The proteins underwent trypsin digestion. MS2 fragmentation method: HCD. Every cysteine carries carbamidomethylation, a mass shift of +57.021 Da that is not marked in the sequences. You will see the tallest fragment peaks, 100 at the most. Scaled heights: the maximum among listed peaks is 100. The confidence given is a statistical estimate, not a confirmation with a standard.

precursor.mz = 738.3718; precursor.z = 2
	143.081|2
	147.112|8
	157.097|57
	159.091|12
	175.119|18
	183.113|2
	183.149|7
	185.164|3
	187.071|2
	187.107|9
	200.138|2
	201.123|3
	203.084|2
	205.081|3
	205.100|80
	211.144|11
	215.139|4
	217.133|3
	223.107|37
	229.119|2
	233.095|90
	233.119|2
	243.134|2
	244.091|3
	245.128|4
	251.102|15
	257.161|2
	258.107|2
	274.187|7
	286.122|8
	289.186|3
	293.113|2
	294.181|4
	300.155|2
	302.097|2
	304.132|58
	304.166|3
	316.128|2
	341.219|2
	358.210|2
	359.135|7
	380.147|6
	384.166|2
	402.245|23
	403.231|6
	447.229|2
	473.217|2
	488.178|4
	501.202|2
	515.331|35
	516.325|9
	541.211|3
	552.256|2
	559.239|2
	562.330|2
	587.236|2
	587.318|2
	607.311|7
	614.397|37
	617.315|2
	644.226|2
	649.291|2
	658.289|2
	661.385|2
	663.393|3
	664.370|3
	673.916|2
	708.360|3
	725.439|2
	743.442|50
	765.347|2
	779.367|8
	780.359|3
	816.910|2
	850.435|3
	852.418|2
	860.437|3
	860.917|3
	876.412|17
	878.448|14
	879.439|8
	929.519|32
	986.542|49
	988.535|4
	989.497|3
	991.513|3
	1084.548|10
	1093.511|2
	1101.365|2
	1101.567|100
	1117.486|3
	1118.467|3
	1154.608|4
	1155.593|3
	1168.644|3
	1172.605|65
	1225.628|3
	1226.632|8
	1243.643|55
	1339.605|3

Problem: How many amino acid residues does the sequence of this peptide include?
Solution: The peptide has 13 residues.

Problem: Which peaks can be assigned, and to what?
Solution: internal AA at 143.081, immonium W at 159.091, y1 at 175.119, internal AN[Deamidated] at 187.071, internal EV-CO at 201.123, internal MA at 203.084, a2 at 205.100, internal EV at 229.119, b2 at 233.095, internal AN[Deamidated]G at 244.091, y2-NH3 at 257.161, internal AAN[Deamidated] at 258.107, y2 at 274.187, b3-H2O at 286.122, b3 at 304.132, internal WE at 316.128, internal VIQ at 341.219, internal N[Deamidated]GW at 359.135, y3 at 402.245, internal N[Deamidated]GWE at 488.178, y4 at 515.331, y5 at 614.397, y6 at 743.442, y7 at 929.519, y8 at 986.542, y9-NH3 at 1084.548, y9 at 1101.567, y10 at 1172.605, y11-H2O at 1225.628, y11 at 1243.643

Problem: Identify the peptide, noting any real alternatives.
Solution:
1. TMAAN[Deamidated]GWEVIQVR (99%)

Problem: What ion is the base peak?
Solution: The peak at m/z 1101.567 belongs to y9, i.e. the last 9 residues (NGWEVIQVR), charge 1+.

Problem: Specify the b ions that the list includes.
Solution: b2 and b3.

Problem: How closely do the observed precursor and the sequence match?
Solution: Calculated m/z: 738.3692; error: +3.5 ppm.

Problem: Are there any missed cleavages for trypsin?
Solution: None were missed.